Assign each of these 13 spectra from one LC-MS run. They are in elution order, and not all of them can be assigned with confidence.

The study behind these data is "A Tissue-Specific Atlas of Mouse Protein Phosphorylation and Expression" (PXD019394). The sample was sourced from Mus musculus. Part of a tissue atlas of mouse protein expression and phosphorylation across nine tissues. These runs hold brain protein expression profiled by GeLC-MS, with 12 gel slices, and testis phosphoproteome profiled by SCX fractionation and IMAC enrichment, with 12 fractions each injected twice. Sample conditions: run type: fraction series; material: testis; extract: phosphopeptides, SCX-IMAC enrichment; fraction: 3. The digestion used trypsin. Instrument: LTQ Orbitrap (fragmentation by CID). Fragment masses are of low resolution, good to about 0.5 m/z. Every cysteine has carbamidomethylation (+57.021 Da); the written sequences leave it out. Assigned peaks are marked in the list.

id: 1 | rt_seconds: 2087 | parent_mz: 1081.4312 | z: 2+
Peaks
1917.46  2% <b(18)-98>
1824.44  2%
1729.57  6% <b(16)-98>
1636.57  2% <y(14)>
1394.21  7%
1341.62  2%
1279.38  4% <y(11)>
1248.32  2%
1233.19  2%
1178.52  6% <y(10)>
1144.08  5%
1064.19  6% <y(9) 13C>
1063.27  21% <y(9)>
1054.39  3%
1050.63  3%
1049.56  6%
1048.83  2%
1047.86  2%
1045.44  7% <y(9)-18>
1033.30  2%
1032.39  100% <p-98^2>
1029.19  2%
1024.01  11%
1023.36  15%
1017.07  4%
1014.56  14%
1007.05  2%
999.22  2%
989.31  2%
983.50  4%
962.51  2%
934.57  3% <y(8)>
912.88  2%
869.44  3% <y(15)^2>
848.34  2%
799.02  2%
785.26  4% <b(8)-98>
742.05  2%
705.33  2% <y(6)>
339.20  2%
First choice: AS[+79.9663]VSTNQDTDENDQELGMK (highly likely)
Mods: phosphorylation on S2; Explained intensity: 61%; From protein: 182 kDa tankyrase-1-binding protein (Tnks1bp1, P58871)

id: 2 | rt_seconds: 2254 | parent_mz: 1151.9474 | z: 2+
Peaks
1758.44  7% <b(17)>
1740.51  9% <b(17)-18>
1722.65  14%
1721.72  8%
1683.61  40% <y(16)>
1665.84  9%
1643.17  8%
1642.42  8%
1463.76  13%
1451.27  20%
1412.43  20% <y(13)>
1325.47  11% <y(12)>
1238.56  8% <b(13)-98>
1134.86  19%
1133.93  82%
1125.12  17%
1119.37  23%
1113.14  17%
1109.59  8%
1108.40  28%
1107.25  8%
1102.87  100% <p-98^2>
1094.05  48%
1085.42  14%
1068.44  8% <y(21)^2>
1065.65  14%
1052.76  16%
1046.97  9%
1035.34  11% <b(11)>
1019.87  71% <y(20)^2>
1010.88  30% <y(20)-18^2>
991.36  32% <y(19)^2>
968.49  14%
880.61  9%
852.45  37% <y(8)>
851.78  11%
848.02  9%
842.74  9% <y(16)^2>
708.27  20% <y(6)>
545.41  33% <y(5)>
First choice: S[+79.9663]PGPSNPSSSGDWDGSYPSGER (highly likely)
Mods: phosphorylation on S1; Explained intensity: 51%; From protein: TOX high mobility group box family member 2 (Tox2, A2A472)

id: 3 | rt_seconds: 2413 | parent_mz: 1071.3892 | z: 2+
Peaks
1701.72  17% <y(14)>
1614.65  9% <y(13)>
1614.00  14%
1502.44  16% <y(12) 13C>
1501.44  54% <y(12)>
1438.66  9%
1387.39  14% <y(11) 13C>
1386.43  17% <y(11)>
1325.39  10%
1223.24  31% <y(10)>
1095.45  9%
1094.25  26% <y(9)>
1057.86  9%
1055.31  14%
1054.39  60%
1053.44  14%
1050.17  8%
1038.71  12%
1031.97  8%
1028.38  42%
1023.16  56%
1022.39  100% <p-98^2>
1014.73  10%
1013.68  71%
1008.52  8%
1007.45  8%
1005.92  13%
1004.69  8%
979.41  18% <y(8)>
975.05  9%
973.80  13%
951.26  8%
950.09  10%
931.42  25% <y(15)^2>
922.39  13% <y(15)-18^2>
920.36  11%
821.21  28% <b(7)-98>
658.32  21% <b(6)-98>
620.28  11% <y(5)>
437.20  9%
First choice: S[+79.9663]LCSLDYEDDEDDTQEK (highly likely)
Mods: phosphorylation on S1; Explained intensity: 47%; From protein: Protein FAM53A (Fam53a, E9PV82)

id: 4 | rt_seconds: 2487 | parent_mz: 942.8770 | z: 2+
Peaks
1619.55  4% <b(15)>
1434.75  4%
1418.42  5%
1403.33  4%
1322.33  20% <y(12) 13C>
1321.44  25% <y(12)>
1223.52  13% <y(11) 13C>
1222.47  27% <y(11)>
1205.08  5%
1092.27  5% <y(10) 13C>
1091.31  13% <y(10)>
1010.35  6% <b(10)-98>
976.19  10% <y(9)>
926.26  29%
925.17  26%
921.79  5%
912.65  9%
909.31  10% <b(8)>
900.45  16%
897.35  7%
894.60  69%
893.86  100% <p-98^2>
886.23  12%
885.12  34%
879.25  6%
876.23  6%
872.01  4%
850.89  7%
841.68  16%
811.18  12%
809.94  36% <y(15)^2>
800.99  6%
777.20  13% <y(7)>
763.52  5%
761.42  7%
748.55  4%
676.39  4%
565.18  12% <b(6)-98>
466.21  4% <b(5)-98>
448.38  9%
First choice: VS[+79.9663]PSLVMDAQTGHSECS (highly likely); or VSPS[+79.9663]LVMDAQTGHSECS (less likely)
Localization is not certain.
Mods: phosphorylation on S2; Explained intensity: 49%; From protein: Isoform 2 of Cancer-associated gene 1 protein homolog (Cage1, Q5IR70-2)

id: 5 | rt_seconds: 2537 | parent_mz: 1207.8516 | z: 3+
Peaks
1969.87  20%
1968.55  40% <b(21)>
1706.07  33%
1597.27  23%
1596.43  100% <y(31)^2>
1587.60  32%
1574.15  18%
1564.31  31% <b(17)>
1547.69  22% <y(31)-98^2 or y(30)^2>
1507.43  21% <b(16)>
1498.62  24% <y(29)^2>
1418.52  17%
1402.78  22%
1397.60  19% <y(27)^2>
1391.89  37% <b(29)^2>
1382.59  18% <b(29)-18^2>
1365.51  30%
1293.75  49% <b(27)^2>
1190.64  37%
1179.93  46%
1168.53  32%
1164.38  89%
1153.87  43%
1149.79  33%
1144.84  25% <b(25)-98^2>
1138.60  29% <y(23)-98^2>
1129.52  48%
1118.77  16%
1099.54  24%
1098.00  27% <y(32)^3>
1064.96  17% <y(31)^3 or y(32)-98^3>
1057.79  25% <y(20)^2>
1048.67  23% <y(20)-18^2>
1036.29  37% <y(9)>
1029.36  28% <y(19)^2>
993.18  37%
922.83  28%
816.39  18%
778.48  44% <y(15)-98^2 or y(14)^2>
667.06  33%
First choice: SAGDVPVTTSDAFATSGGM[+15.9949]AEPGS[+79.9663]PKAPVS[+79.9663]PDSAQR (about even); or SAGDVPVTTSDAFATSGGM[+15.9949]AEPGS[+79.9663]PKAPVSPDS[+79.9663]AQR (less likely)
Localization is not certain.

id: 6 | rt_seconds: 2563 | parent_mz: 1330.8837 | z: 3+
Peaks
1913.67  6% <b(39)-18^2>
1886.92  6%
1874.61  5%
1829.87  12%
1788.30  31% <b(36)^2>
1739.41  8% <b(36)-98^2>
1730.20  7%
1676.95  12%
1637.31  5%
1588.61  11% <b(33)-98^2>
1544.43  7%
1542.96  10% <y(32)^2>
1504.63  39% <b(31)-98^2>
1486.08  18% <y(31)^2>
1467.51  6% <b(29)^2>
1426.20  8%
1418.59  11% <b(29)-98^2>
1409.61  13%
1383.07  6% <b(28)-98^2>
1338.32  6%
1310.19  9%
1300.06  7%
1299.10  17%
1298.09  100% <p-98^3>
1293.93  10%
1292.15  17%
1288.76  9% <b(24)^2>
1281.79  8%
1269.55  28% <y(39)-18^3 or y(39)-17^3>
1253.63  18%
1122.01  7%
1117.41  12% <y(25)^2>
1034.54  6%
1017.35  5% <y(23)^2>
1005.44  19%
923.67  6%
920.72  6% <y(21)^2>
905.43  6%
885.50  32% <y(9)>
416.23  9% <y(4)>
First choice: S[+79.9663]PEQPAESDT[+79.9663]PSELELSGHGPAAEASGAAGDPADADPATK (less likely); or S[+79.9663]PEQPAESDTPS[+79.9663]ELELSGHGPAAEASGAAGDPADADPATK (less likely); or S[+79.9663]PEQPAESDTPSELELS[+79.9663]GHGPAAEASGAAGDPADADPATK (less likely); or S[+79.9663]PEQPAES[+79.9663]DTPSELELSGHGPAAEASGAAGDPADADPATK (less likely)
Localization is not certain.

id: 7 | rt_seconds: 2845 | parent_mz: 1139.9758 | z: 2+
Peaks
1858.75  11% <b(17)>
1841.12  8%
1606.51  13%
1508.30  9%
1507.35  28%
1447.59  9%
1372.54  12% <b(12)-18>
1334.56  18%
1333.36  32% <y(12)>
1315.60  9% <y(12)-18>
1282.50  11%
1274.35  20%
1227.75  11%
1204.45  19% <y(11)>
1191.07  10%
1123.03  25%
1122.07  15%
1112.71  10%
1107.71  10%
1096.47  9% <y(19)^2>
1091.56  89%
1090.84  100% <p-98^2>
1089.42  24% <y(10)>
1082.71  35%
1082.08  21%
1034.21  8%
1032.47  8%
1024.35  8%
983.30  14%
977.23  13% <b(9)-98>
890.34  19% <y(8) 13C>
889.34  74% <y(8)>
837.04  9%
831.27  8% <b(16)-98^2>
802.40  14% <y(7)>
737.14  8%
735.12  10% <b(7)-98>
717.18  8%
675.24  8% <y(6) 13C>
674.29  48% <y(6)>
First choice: SETGS[+79.9663]QYLEDSISQGPVCNK (about even); or SET[+79.9663]GSQYLEDSISQGPVCNK (less likely); or S[+79.9663]ETGSQYLEDSISQGPVCNK (less likely)
Localization is not certain.
From protein: Lysophosphatidic acid receptor 3 (Lpar3, Q9EQ31)

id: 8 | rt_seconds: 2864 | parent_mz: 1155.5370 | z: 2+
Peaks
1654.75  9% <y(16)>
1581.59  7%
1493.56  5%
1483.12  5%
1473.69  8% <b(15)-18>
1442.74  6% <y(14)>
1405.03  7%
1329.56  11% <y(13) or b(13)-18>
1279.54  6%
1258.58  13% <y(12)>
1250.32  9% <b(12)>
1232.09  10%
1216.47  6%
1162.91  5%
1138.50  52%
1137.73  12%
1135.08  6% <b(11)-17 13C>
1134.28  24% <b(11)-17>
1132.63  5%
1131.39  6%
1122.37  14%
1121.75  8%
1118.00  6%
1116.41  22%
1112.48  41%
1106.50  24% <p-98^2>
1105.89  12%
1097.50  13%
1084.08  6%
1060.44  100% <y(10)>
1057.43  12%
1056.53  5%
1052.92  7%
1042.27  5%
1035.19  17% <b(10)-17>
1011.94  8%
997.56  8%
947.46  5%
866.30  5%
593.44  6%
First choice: S[+79.9663]ISSSNPDLAVVPGSVDDEVSR (about even); or SISSS[+79.9663]NPDLAVVPGSVDDEVSR (less likely); or SISS[+79.9663]SNPDLAVVPGSVDDEVSR (less likely); or SIS[+79.9663]SSNPDLAVVPGSVDDEVSR (less likely)
Localization is not certain.

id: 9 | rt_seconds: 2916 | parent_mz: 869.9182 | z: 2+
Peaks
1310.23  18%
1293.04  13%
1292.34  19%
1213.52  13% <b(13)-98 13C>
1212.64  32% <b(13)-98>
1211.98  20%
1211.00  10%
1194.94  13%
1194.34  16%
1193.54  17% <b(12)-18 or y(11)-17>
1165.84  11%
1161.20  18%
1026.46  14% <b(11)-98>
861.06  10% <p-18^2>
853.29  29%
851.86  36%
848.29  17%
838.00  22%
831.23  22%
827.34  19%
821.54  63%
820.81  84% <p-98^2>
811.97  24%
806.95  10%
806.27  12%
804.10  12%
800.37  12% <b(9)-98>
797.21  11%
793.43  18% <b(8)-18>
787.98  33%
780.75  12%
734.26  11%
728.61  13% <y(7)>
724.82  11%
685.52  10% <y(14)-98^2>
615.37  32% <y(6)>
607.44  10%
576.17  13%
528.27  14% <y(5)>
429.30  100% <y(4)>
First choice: AAEGISS[+79.9663]DSLLSVPGQK (less likely); or AAEGISSDS[+79.9663]LLSVPGQK (less likely); or AAEGIS[+79.9663]SDSLLSVPGQK (less likely)
Localization is not certain.
From protein: DmX-like protein 2 (Dmxl2, Q8BPN8)

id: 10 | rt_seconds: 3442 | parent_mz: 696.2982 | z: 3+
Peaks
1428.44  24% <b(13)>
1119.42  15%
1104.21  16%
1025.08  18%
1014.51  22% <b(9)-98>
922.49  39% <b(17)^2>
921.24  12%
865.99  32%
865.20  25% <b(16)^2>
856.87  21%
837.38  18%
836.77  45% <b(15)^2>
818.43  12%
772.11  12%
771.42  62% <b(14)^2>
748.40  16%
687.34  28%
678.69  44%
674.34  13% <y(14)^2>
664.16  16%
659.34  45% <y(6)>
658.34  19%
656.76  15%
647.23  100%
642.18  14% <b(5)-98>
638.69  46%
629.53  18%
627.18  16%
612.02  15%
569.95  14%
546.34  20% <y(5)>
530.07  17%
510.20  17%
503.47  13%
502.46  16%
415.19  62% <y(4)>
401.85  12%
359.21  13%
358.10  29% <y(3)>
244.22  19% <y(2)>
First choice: YFDS[+79.9663]FGDLSSASAIMGNPK (about even); or YFDSFGDLSSAS[+79.9663]AIMGNPK (less likely); or YFDSFGDLSS[+79.9663]ASAIMGNPK (less likely); or Y[+79.9663]FDSFGDLSSASAIMGNPK (less likely)
Localization is not certain.

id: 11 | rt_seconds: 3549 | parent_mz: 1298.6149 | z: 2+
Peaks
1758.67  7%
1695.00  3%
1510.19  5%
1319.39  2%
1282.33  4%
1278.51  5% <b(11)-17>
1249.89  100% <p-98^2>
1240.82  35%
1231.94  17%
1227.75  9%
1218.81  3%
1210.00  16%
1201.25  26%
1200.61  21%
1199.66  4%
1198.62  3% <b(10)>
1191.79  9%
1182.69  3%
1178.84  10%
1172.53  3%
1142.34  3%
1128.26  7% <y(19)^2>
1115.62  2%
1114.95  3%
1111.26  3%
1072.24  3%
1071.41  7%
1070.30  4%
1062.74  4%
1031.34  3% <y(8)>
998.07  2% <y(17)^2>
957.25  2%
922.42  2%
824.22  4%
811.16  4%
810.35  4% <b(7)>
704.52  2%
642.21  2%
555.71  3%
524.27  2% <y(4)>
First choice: [-17.0265]-QTELFAHFIQPAAQKT[+79.9663]PTS[+79.9663]PLK (more likely than not); or [-17.0265]-QTELFAHFIQPAAQKTPT[+79.9663]S[+79.9663]PLK (less likely)
Localization is not certain.
From protein: SWI/SNF-related matrix-associated actin-dependent regulator of chromatin subfamily A member 5 (Smarca5, Q91ZW3)

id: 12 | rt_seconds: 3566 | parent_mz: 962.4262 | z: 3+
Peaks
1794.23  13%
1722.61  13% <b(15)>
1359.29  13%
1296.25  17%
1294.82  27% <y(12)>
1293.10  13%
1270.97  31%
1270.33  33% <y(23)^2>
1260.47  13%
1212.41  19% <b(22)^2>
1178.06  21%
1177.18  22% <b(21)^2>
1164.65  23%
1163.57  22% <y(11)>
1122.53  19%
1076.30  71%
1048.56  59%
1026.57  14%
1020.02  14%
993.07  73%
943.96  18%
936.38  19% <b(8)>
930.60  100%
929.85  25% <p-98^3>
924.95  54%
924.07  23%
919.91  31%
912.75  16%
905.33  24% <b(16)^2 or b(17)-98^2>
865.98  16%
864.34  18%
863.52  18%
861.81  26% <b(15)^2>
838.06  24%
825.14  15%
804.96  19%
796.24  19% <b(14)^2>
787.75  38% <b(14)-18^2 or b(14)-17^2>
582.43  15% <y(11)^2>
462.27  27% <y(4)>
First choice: TMIS[+79.9663]PPQTPENADEMSPDAFLASVEK (about even); or TMISPPQT[+79.9663]PENADEMSPDAFLASVEK (less likely); or T[+79.9663]MISPPQTPENADEMSPDAFLASVEK (less likely)
Localization is not certain.
From protein: Tetratricopeptide repeat protein 12 (Ttc12, Q8BW49)

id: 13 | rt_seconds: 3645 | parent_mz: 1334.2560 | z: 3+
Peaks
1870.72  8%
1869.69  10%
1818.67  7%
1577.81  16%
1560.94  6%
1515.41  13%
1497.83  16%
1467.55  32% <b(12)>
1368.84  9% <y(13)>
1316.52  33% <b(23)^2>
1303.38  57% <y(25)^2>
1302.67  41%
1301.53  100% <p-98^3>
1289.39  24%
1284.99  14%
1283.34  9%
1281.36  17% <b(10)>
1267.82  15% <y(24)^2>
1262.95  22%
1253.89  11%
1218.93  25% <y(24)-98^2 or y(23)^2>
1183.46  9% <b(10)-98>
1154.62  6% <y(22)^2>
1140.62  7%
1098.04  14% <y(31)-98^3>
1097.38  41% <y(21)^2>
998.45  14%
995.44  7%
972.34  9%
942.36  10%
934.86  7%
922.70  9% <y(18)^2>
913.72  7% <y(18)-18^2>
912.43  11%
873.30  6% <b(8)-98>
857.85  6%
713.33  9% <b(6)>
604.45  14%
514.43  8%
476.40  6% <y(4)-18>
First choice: [+42.0106]-AS[+79.9663]ESDTEEFYDAPEDVHLGTGYPVGS[+79.9663]PGKVGLLSFK (less likely); or [+42.0106]-ASES[+79.9663]DTEEFYDAPEDVHLGTGYPVGS[+79.9663]PGKVGLLSFK (less likely); or [+42.0106]-ASESDT[+79.9663]EEFYDAPEDVHLGTGYPVGS[+79.9663]PGKVGLLSFK (less likely)
Localization is not certain.